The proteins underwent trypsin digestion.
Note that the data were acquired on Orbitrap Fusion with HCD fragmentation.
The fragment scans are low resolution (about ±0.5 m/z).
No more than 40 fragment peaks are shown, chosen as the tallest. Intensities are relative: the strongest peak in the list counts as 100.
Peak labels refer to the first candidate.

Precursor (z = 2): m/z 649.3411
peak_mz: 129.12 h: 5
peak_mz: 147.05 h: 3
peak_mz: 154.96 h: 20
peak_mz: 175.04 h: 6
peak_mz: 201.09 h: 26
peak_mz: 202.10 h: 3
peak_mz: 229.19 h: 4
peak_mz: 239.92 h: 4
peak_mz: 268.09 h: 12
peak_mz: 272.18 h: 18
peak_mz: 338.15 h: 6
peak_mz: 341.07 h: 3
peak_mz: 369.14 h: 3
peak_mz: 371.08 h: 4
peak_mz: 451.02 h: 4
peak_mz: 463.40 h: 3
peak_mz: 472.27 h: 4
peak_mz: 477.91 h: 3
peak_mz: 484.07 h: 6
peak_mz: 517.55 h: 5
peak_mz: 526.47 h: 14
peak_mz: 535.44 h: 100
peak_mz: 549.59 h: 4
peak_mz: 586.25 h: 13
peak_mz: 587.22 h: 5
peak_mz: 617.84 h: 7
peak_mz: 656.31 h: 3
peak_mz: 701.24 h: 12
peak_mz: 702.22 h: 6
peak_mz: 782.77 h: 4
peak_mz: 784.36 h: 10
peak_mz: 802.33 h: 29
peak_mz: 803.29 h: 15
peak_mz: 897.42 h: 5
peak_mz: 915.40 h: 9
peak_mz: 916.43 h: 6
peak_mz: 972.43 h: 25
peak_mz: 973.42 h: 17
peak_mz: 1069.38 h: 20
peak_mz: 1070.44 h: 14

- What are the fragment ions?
  175.04 y1
201.09 a2
229.19 b2
272.18 y2
371.08 y3
472.27 y4
526.47 y10-H2O 2+
535.44 y10 2+
586.25 y5
587.22 y5 isotope
701.24 y6
702.22 y6 isotope
784.36 y7-H2O
802.33 y7
803.29 y7 isotope
897.42 y8-H2O
915.40 y8
916.43 y8 isotope
972.43 y9
973.42 y9 isotope
1069.38 y10
1070.44 y10 isotope

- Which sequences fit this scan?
  DIPGLTDNTVPR (0.99)

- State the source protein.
  Small ribosomal subunit protein eS6 (rps6, P39017), residues 120 to 131; number of other genes with the same peptide: 1.

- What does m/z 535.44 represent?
  Ion y10 2+ is the peak at m/z 535.44: the last 10 residues (PGLTDNTVPR), charge 2+.